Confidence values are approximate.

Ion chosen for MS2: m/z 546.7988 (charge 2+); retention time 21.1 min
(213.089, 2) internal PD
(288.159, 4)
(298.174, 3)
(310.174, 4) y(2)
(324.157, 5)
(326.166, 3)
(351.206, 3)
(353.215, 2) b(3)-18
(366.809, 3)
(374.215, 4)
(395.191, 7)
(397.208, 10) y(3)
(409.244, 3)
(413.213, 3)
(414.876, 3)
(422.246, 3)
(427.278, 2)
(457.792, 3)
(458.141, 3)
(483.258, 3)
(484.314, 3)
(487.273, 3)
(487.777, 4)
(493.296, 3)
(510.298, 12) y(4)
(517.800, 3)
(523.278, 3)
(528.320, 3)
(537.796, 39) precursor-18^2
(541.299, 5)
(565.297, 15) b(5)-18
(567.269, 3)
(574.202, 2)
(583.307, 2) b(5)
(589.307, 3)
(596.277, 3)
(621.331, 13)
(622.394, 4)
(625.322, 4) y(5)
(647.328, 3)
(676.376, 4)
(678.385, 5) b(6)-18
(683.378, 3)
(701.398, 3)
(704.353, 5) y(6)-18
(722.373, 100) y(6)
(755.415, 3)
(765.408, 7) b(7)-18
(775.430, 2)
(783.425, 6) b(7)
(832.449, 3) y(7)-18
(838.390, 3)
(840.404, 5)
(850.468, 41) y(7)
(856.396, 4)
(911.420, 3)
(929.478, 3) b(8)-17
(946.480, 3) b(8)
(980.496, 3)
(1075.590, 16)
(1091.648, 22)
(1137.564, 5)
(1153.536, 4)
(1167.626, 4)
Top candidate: EIKPDISYK
Assignment confidence: 0.99
Not ruled out: none found
Modifications: none; Formula: C50H81N11O16; Theoretical neutral mass: 1091.5863 Da; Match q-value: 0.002; Protein match: Glucosamine-6-phosphate deaminase (nagB, A0A1M5IBR7); Species: Flavobacterium johnsoniae; Precursor neutral mass: 1091.583 Da; Termini: one end was not made by the enzyme; Order taken from the database: E1-I2

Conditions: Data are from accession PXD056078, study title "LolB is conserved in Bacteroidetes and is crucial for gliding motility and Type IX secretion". organism=Flavobacterium johnsoniae. The protein sample was treated with trypsin for digestion. Instrument of acquisition: timsTOF Pro.